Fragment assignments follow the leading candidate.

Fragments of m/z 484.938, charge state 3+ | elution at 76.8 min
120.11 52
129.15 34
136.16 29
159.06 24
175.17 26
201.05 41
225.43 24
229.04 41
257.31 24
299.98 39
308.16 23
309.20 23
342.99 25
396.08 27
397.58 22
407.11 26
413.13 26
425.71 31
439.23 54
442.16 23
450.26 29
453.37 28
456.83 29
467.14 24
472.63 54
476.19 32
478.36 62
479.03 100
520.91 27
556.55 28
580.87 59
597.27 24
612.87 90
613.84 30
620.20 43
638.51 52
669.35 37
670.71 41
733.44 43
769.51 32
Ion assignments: precursor-H2O+++ 479.03, y11++ 612.87, y6 733.44, y5 620.20, a2 201.05, y12++ 670.71, b2 229.04, b3 299.98, y9++ 520.91, y1 175.17, b4 413.13
Suggested sequence: LDALAHVLNALM(ox)R, 0.99
PTMs: oxidation on M12 | Chemical formula: C63H109N19O18S | Calculated monoisotopic mass: 1451.7919 Da | Share of listed intensity explained: 35% | Bonds covered: 7 of 12 | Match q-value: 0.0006

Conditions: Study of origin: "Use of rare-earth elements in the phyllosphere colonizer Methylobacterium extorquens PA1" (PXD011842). The sample under study is from Methylorubrum extorquens PA1. Conditions of this sample: strain: PA1; material: bacterial cells; setting: in planta (Arabidopsis thaliana phyllosphere). Proteins were digested with trypsin. Recorded with HCD fragmentation (instrument: Orbitrap Fusion). Low-resolution MS/MS; allow 0.5 m/z on fragment masses.